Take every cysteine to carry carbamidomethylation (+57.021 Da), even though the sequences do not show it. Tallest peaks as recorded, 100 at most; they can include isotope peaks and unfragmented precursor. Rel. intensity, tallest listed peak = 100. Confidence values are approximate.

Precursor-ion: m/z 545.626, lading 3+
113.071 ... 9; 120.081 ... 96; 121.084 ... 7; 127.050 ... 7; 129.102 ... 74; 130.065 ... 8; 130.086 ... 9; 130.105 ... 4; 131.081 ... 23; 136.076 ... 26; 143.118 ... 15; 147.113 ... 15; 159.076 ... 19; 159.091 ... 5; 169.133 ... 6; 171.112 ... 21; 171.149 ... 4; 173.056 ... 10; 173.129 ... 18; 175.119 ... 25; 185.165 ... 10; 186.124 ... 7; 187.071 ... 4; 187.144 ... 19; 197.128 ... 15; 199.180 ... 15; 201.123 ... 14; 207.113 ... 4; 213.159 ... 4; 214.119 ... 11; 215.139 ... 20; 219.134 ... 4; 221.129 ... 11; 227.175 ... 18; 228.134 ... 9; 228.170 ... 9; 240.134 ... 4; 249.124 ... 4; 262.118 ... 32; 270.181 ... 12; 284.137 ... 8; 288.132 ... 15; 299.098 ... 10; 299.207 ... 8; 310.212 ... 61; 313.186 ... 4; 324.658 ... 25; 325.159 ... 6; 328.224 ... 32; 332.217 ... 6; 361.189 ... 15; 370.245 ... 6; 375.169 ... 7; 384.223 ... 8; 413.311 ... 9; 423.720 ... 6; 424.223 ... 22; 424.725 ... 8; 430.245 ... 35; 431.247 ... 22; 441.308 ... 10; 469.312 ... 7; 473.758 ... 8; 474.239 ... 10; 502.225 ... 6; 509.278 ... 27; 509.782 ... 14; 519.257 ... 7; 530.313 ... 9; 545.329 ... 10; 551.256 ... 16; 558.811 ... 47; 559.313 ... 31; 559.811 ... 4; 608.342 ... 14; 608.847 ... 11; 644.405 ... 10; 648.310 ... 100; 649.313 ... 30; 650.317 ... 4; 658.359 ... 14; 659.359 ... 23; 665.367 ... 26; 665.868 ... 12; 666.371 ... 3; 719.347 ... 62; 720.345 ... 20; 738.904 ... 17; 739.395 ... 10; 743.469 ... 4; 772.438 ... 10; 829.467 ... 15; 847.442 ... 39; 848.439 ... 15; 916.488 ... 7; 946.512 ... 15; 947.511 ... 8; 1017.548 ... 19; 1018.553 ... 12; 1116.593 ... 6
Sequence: GTFNVVAVKAPGFGDR
How sure: 0.99
Runners-up: nothing close
Modified residues: none
Calculated monoisotopic mass: 1633.8576 Da
Matched intensity: 60%
Observed mass: 1633.856 Da
Order not shown by the fragments: G1-T2, G12-D15
Identified fragments: 648.310 [y6], 120.081 [imm. F], 719.347 [y7], 558.811 [y11(2+)], 847.442 [y8], 262.118 [int. FN], 559.313 [y11(2+) isotope], 649.313 [y6 isotope], 509.278 [y10(2+)], 665.367 [y13(2+)], 175.119 [y1], 324.658 [y6(2+)], 131.081 [a2], 424.223 [y8(2+)], 171.112 [int. VA], 720.345 [y7 isotope], 1017.548 [y10], 159.076 [b2], 738.904 [y14(2+)], 551.256 [y5], 143.118 [int. VA-CO], 288.132 [b3-H2O], 848.439 [y8 isotope], 946.512 [y9], 361.189 [int. FNV], 608.342 [y12(2+)], 509.782 [y10(2+) isotope], 270.181 [int. VVA], 665.868 [y13(2+) isotope], 1018.553 [y10 isotope], 214.119 [int. NV], 608.847 [y12(2+) isotope], 221.129 [int. TF-CO], 173.056 [int. GD], 228.170 [int. VK], 299.207 [int. AVK], 384.223 [int. NVVA], 473.758 [y9(2+)], 947.511 [y9 isotope], 424.725 [y8(2+) isotope], 186.124 [int. NV-CO], 121.084 [imm. F isotope], 519.257 [b5], 370.245 [int. AVKA], 325.159 [y6(2+) isotope], 502.225 [b5-NH3], 249.124 [int. TF], 313.186 [int. NVV], 559.811 [y11(2+) 2nd isotope], 650.317 [y6 2nd isotope], 666.371 [y13(2+) 2nd isotope]

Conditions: Cleavage enzyme: trypsin.